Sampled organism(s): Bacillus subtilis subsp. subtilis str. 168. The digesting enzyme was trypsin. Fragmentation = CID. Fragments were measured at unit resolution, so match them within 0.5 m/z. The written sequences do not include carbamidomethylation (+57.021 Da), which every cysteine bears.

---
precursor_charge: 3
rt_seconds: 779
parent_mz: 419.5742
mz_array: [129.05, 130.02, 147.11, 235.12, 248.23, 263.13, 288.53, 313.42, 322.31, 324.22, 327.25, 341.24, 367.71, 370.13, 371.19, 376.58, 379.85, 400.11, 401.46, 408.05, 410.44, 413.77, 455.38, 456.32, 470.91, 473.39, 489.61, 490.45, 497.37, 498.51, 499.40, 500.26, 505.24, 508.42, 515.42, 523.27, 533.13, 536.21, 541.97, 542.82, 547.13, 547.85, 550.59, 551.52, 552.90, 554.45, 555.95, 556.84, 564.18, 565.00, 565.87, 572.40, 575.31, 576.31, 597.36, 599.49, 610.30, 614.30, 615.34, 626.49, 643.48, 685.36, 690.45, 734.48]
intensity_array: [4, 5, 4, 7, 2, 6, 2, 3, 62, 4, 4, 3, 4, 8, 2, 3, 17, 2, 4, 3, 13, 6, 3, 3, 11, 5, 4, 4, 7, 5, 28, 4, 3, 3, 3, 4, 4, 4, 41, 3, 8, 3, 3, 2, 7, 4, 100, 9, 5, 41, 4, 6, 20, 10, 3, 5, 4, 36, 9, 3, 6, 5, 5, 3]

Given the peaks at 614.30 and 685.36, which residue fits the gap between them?
The gap is 71.06, which matches alanine (A), residue mass 71.04.

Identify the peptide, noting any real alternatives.
1. RVNEDAVRGLK 99%

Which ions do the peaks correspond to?
- y1, 147.11
- y6²⁺, 322.31
- b3, 370.13
- b3 iso1, 371.19
- y7²⁺, 379.85
- y4-NH3, 456.32
- b8²⁺, 470.91
- y4, 473.39
- b9²⁺ or b4, 499.40
- y10-H2O²⁺, 541.97
- b10²⁺, 555.95
- y5, 572.40
- b5, 614.30
- b5 iso1, 615.34
- y6, 643.48
- b6, 685.36